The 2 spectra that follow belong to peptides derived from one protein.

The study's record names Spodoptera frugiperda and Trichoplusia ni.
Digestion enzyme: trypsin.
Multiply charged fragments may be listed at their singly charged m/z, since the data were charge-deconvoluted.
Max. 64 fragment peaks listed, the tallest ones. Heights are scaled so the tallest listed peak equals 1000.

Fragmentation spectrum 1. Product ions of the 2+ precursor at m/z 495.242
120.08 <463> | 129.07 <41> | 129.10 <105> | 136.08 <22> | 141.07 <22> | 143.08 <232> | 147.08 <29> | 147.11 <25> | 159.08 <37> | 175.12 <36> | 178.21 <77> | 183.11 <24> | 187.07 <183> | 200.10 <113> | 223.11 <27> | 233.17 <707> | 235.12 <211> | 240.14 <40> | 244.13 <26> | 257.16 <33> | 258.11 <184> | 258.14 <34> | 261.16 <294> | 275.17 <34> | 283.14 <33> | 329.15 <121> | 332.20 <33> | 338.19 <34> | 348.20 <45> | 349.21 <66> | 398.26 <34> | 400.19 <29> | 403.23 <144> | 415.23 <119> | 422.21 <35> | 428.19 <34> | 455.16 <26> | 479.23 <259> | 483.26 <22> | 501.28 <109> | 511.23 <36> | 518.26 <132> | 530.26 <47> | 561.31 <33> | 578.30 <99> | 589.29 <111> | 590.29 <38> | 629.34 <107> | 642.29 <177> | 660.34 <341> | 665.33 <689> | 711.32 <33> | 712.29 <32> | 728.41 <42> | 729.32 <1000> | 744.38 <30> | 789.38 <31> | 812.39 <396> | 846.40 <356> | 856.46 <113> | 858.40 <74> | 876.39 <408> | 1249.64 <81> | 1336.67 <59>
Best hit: IFSYGM(+15.99)QK
Match confidence: high
Fragment matches: [(120.08, "imm(F)"), (129.10, "y1-H2O"), (136.08, "imm(Y)"), (147.11, "y1"), (233.17, "a2"), (257.16, "y2-H2O"), (261.16, "b2"), (275.17, "y2"), (348.20, "b3"), (415.23, "y4-CH4SO"), (422.21, "y3"), (455.16, "internal SYGM(+15.99)"), (479.23, "y4"), (578.30, "y5-CH4SO"), (642.29, "y5"), (665.33, "y6-CH4SO"), (711.32, "y6-H2O"), (712.29, "y6-NH3"), (729.32, "y6"), (812.39, "y7-CH4SO"), (858.40, "y7-H2O"), (876.39, "y7")]

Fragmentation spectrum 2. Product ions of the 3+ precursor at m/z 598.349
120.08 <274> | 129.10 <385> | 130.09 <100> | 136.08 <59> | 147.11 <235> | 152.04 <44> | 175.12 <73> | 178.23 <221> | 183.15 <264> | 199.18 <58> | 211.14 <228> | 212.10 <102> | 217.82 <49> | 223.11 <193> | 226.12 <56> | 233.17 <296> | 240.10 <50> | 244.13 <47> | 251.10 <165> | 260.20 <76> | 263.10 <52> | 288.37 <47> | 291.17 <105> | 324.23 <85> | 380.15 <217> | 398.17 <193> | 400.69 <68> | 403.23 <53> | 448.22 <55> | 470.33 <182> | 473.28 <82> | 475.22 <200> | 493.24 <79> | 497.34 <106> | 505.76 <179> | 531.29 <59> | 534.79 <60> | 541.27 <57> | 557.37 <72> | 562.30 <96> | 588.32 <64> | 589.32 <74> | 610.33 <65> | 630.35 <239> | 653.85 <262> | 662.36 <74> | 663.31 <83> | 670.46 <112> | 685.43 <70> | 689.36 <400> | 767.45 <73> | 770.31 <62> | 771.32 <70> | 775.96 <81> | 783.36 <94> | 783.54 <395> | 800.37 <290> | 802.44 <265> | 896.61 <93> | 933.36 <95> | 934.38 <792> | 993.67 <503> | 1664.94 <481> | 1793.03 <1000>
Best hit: KDFTGNHPLLLSPLLK
Match confidence: high
Fragment matches: [(120.08, "imm(F)"), (129.10, "y1-H2O"), (130.09, "y1-NH3"), (147.11, "y1"), (226.12, "b2-H2O"), (244.13, "b2"), (260.20, "y2"), (324.23, "internal PLL"), (400.69, "b7²⁺"), (470.33, "y4"), (475.22, "b4-NH3"), (497.34, "y9²⁺"), (505.76, "b9²⁺"), (557.37, "y5"), (562.30, "b10²⁺"), (610.33, "b11-NH3²⁺"), (653.85, "b12-NH3²⁺"), (662.36, "b12²⁺"), (663.31, "b6"), (670.46, "y6"), (783.54, "y7"), (800.37, "b7"), (896.61, "y8"), (993.67, "y9"), (1664.94, "y15"), (1793.03, "p")]

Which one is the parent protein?
Hemolin (LOC113500009, A0A7E5W7H7, Trichoplusia ni).